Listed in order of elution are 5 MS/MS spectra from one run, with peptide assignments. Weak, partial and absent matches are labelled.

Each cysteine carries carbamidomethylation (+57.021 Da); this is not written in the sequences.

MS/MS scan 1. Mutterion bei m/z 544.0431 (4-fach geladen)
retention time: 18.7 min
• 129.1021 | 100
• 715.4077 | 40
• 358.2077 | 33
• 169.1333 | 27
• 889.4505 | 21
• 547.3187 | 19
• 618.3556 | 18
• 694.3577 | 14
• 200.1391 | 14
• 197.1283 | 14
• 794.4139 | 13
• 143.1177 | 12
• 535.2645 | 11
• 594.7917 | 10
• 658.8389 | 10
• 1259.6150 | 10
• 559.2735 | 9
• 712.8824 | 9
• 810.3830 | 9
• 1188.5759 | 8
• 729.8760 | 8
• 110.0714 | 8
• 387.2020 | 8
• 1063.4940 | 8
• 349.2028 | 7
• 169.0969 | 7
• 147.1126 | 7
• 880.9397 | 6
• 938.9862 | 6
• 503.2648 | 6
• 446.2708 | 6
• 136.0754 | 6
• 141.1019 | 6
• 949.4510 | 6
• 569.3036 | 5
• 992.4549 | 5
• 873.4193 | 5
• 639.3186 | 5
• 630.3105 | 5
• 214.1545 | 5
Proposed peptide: AKPVW[Trp->Kynurenin]YAGRDPAAAPATGNKK
How sure: 0.90
Close rivals: none
Modified residues: oxidation to kynurenine on W5
Intensity explained: 77%
Cleavages seen: 12 of 20
Source protein: 2-oxoglutarate dehydrogenase complex component E1 (OGDH, Q02218)
Ions assigned:
mz,ion
129.10,y1-H2O
136.08,Imm-Y
141.10,PA-CO internal
147.11,y1
169.10,PA internal
169.13,PV-CO internal
197.13,PV internal
200.14,b2
349.20,y7-H2O++
358.21,y7++
387.20,PVW[Trp->Kynurenin] internal
446.27,y4
547.32,y5
569.30,b5-NH3
618.36,y6
658.84,b12++
694.36,b13++
712.88,y15++
715.41,y7
729.88,b14++
794.41,y16++
880.94,y17-NH3++
889.45,y17++
938.99,y18++

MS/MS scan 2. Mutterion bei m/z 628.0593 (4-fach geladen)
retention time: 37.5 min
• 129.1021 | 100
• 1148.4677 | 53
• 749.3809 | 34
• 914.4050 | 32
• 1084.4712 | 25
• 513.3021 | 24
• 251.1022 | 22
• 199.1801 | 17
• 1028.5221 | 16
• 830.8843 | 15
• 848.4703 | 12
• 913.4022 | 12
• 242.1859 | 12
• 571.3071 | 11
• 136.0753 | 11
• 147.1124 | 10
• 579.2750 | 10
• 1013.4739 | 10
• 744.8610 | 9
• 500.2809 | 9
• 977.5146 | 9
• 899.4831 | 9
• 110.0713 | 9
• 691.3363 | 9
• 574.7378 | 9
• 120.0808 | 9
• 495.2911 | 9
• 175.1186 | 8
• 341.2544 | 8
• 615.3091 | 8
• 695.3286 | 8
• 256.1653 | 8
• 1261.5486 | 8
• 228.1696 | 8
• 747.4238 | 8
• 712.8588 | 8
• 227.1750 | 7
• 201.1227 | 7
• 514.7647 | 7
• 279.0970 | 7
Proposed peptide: YKSEALGVGDVKLPCEM[Oxidation]DAQGPK via the M+1 peak
How sure: 0.85
Close rivals: none
Modified residues: oxidation on M17
Intensity explained: 53%
Cleavages seen: 10 of 22
Source protein: Testin (TES, Q9UGI8)
Ions assigned:
mz,ion
129.10,y1-H2O
136.08,Imm-Y
147.11,y1
341.25,VKL internal
500.28,y5
574.74,y10++
579.28,b5
615.31,y6
695.33,y12++
712.86,y13-CH4SO++
744.86,y13++
749.38,b7
830.88,y15++
1084.47,y10-CH4SO
1148.47,y10
1261.55,y11

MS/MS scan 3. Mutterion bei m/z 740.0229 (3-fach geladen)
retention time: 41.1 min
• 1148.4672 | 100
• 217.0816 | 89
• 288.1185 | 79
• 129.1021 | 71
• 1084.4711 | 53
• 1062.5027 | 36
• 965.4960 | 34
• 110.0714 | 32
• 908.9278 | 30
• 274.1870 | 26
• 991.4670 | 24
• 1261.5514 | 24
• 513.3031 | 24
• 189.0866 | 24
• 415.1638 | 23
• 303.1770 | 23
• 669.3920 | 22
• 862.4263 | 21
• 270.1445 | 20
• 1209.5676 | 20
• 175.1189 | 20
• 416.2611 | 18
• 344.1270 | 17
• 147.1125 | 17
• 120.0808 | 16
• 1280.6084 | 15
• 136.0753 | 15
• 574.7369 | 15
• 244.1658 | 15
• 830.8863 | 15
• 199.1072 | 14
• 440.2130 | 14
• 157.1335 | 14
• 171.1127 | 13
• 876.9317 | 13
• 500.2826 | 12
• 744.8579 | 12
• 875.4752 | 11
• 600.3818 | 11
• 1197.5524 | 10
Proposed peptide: SEALGVGDVKLPCEM[Oxidation]DAQGPK via the M+1 peak
How sure: 0.95
Close rivals: none
Modified residues: oxidation on M15
Intensity explained: 57%
Cleavages seen: 10 of 20
Source protein: Testin (TES, Q9UGI8)
Ions assigned:
mz,ion
129.10,y1-H2O
147.11,y1
171.11,LG internal
189.09,a2
217.08,b2
244.17,y2
288.12,b3
440.21,b5-H2O
500.28,y5
574.74,y10++
744.86,y13++
830.89,y15++
876.93,y17-CH4SO++
908.93,y17++
1084.47,y10-CH4SO
1148.47,y10
1197.55,y11-CH4SO
1261.55,y11

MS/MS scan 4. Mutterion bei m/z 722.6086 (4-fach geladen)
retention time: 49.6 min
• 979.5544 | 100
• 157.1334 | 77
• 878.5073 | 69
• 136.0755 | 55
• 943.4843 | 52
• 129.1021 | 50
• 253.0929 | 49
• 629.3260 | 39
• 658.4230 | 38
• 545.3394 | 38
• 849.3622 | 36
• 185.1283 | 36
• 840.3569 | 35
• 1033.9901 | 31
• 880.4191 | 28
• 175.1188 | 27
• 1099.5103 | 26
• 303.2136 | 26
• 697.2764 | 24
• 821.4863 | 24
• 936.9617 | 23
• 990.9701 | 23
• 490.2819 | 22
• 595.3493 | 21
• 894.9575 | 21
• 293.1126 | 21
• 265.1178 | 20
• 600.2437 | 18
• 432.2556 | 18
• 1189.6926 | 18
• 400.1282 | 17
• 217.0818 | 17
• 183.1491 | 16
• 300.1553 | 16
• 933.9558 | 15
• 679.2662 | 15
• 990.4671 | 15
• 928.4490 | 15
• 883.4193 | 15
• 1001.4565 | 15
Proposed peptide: DHM[Oxidation]TVSWKPPADDGGSPITGYLLEKR via the M+1 peak
How sure: 0.99
Close rivals: none
Modified residues: oxidation on M3
Intensity explained: 60%
Cleavages seen: 14 of 25
Source protein: Titin (TTN, Q8WZ42)
Ions assigned:
mz,ion
136.08,Imm-Y
175.12,y1
253.09,b2
303.21,y2
400.13,b3
432.26,y3
490.28,y8++
545.34,y4
595.35,y10++
600.24,b5
629.33,y18+++
658.42,y5
821.49,y6
840.36,b16-H2O++
849.36,b16++
878.51,y7
894.96,y17++
943.48,y18++
979.55,y8
1001.46,b8
1189.69,y10

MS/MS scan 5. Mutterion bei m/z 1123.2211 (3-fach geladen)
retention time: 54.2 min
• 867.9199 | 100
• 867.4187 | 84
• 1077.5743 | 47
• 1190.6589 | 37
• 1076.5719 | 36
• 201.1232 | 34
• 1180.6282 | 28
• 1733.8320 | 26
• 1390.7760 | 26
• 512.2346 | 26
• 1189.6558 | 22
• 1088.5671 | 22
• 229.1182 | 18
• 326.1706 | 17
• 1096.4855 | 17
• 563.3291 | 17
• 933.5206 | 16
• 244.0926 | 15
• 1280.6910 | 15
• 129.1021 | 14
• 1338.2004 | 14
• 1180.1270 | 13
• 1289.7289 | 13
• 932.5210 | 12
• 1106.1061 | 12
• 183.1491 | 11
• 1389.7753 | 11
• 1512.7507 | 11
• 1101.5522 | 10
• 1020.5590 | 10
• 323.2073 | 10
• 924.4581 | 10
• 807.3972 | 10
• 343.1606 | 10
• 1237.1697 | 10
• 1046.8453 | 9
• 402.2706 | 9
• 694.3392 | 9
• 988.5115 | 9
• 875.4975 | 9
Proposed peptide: DLNSDM[Oxidation]DSILASLKLPPKSEVSSDEDIQFR via the M+2 peak
How sure: 0.60
Close rivals: none
Ions assigned:
mz,ion
201.12,a2
229.12,b2
323.21,PPK internal
343.16,b3
563.33,y4
807.40,y6
867.42,y15++
867.92,y15++ isotope
1096.49,y9
1180.13,y21++
1180.63,y21++ isotope
1733.83,y15

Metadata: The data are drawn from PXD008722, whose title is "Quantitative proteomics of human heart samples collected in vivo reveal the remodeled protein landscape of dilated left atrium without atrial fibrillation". Organism of origin: Homo sapiens. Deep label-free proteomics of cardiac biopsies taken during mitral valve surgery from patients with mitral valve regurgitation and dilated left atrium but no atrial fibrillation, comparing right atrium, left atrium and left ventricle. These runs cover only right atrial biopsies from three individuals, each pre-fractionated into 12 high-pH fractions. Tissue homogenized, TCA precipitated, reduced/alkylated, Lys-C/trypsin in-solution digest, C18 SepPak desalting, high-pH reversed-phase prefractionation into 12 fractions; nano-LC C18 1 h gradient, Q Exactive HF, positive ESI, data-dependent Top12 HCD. Recorded for this sample: material: right atrium biopsy; clinical group: mitral valve regurgitation; fraction: 3. enzyme=trypsin. Ions fragmented via HCD.